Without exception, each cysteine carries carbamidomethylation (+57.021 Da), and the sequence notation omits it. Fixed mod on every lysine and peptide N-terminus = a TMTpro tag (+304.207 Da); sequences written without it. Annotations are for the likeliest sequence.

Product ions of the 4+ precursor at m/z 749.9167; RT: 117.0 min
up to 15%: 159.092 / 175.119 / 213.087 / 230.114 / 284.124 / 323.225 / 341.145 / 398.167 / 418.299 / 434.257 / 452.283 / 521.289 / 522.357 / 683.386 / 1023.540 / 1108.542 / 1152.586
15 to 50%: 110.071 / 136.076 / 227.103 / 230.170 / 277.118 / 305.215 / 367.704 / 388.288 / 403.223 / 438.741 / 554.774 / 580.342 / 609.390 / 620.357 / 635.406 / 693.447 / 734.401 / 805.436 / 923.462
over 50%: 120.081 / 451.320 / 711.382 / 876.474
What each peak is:
immonium F	120.08
y1+	451.32
b6+	876.47
cleaved tag	305.22
b4+	734.40
b5+	805.44
b3+	620.36
y6++	635.41
y3+	693.45
b8+	1152.59
b7+	1023.54
b1+	434.26
b2+	521.29
Hits:
* ESVNAAFEMTLTEGSKLEK	0.99
Chemical formula: C113[13C]21H221N25[15N]6O42S | Theoretical neutral mass: 2995.6358 Da | Intensity explained: 41% | Bond coverage: 11 of 18 | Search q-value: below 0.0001 | Protein match: Enoyl-CoA hydratase, mitochondrial (ECHS1, P30084) | Species: Homo sapiens | Measured neutral mass: 2995.638 Da | Residues whose order the peaks leave open: M9-E13, G14-K16, L17-E18

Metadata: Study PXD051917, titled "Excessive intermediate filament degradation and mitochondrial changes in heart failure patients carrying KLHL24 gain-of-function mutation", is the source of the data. Biological source: Homo sapiens. Digestion enzyme: trypsin. Precursors were fragmented using HCD; instrument: Orbitrap Exploris 480.